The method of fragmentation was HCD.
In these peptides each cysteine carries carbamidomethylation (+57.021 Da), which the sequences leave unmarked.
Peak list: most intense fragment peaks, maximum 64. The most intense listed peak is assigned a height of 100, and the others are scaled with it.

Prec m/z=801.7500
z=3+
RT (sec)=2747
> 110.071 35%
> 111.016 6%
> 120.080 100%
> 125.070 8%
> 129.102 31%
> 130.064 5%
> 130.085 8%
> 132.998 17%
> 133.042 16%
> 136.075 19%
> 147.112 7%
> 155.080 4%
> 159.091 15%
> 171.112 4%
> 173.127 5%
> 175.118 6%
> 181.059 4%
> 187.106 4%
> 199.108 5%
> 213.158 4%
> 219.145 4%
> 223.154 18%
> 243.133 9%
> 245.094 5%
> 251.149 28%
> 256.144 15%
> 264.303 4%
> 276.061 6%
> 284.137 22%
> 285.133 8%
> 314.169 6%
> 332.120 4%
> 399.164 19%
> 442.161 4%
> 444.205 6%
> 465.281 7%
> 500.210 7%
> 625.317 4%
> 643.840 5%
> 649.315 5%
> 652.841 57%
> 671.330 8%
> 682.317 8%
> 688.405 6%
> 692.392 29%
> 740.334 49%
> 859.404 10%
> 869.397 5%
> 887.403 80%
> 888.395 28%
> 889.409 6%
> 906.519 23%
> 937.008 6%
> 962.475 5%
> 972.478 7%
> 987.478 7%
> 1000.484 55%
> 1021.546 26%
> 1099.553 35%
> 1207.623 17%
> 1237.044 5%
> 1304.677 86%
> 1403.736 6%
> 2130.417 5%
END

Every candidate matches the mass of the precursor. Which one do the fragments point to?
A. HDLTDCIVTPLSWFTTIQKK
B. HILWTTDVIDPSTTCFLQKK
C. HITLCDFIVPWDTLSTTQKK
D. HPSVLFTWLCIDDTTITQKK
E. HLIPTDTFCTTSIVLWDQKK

HITLCDFIVPWDTLSTTQKK, option C.

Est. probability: 99%
Annotation:
110.07 → imm(H)
120.08 → imm(F)
129.10 → y1-H2O
130.09 → y1-NH3
133.04 → imm(C(cam))
147.11 → y1
159.09 → imm(W)
213.16 → internal IV
223.15 → a2
251.15 → b2
256.14 → internal PW-CO
276.06 → internal CD
284.14 → internal PW
399.16 → internal PWD
444.21 → b7 2+
465.28 → b4
500.21 → internal PWDT
643.84 → y11-H2O 2+
652.84 → y11 2+
692.39 → y6
740.33 → b6
859.40 → a7
869.40 → b7-H2O
887.40 → b7
906.52 → y8
1000.48 → b8
1021.55 → y9
1099.55 → b9
1207.62 → y10
1304.68 → y11
1403.74 → y12